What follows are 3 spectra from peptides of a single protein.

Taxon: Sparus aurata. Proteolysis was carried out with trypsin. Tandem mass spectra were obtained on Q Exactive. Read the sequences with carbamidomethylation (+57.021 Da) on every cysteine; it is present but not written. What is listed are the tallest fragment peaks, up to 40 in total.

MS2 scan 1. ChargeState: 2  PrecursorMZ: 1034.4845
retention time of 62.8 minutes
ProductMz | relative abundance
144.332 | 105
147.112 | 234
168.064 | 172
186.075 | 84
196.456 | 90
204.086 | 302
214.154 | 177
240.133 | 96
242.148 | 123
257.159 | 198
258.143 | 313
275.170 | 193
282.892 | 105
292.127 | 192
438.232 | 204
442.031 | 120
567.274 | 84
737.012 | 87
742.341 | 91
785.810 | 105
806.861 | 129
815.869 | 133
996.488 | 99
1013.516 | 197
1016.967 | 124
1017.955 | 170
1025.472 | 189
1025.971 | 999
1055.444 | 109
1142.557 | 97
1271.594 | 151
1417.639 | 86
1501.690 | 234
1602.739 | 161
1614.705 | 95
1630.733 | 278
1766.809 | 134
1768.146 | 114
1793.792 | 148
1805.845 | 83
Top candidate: QLMQQRLDEETEEYQK
Conf.: 0.99
Interpreted peaks: 147.112 is y_1, 275.170 is y_2, 438.232 is y_3, 567.274 is y_4, 1055.444 is y_8, 242.148 is b_2, 1013.516 is b_8, 1142.557 is b_9, 1271.594 is b_10, 1501.690 is b_12, 1630.733 is b_13, 815.869 is b_13++, 1793.792 is b_14, 257.159 is y_2-H2O, 258.143 is y_2-NH3, 996.488 is b_8-NH3, 742.341 is b_12-H2O++, 806.861 is b_13-H2O++, 214.154 is a_2, 1602.739 is a_13, 1025.472 is precursor-H2O++, 1025.971 is precursor-NH3++, 292.127 is int(YQ)

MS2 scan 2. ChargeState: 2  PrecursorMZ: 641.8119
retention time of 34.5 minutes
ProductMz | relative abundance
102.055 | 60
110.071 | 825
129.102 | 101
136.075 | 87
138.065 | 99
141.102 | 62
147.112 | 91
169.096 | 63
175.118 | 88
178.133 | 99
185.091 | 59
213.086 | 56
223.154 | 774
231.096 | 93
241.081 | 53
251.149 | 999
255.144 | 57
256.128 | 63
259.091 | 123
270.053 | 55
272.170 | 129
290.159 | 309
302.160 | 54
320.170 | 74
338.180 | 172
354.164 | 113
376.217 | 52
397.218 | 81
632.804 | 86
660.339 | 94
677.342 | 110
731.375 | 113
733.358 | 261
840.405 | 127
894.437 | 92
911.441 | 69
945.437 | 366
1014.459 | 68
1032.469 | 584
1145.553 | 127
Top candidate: EELAYTEAQTK
Conf.: 0.99
Interpreted peaks: 147.112 is y_1, 376.217 is y_3, 677.342 is y_6, 840.405 is y_7, 911.441 is y_8, 259.091 is b_2, 129.102 is y_1-H2O, 241.081 is b_2-H2O, 354.164 is b_3-H2O, 102.055 is a_1, 231.096 is a_2, 632.804 is precursor-H2O++, 136.075 is Y immonium

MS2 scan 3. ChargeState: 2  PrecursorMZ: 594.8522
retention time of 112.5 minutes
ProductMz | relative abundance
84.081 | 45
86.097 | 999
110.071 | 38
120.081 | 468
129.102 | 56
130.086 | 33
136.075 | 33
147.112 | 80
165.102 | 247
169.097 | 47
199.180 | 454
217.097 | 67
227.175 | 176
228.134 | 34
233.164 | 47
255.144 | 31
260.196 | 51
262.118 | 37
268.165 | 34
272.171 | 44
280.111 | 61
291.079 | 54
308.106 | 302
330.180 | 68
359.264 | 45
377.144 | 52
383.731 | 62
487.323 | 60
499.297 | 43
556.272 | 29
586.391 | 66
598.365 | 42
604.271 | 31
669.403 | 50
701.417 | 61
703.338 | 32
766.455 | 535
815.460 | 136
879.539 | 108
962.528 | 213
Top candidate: LLFNDVQVLK
Conf.: 0.99
Interpreted peaks: 147.112 is y_1, 260.196 is y_2, 359.264 is y_3, 487.323 is y_4, 586.391 is y_5, 701.417 is y_6, 815.460 is y_7, 962.528 is y_8, 227.175 is b_2, 129.102 is y_1-H2O, 130.086 is y_1-NH3, 199.180 is a_2, 228.134 is int(VQ), 262.118 is int(FN), 377.144 is int(FND), 84.081 is K-NH3 immonium, 86.097 is L/I immonium, 120.081 is F immonium
Probably co-isolated: FCLPAVLNPR (2+, m/z 593.82): 272.171 is y_2, 308.106 is b_2, 499.297 is y_4, 598.365 is y_5, 669.403 is y_6, 766.455 is y_7, 879.539 is y_8

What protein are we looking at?
Plectin b (LOC115567390, A0A671WSJ2).